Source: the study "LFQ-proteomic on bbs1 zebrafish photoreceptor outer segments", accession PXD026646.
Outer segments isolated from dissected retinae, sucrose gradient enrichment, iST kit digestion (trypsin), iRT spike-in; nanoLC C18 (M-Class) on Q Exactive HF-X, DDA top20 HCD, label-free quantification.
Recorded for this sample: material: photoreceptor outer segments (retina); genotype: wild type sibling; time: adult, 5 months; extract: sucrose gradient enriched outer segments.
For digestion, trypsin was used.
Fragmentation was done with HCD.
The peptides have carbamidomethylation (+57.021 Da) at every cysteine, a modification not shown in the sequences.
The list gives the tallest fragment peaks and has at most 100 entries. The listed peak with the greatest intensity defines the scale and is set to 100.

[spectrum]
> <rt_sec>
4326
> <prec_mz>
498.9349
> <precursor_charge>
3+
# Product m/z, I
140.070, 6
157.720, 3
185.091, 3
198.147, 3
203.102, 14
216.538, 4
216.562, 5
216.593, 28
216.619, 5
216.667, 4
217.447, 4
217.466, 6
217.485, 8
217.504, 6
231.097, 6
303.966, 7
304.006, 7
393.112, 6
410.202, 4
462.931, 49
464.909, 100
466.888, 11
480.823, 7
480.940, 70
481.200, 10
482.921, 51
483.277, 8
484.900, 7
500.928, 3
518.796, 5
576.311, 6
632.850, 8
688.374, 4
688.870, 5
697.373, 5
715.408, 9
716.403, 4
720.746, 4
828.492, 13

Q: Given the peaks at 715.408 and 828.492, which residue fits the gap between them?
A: For a gap of 113.084, the match is leucine or isoleucine (L/I), with residue mass 113.084.

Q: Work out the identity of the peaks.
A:
- y6+, 715.41
- y7+, 828.49
- y8++, 483.28
- y9++, 518.80
- y10++, 576.31
- y11++, 632.85
- y12++, 697.37
- b2+, 231.10
- y12-H2O++, 688.37
- a2+, 203.10
- y12-H2O++ isotope, 688.87

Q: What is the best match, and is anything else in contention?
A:
* TELDAHLENLIAR | near certain, 99%

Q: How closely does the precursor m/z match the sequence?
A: The calculated m/z equals 498.9352; accordingly, the error equals -0.6 ppm.

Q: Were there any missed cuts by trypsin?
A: No.

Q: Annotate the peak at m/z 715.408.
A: Assignment for m/z 715.408: y6+, i.e. the last 6 residues (ENLIAR), charge 1+.

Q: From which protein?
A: Endophilin-B2b isoform X1 (sh3glb2b, A0A8M9Q303), residues 33 to 45.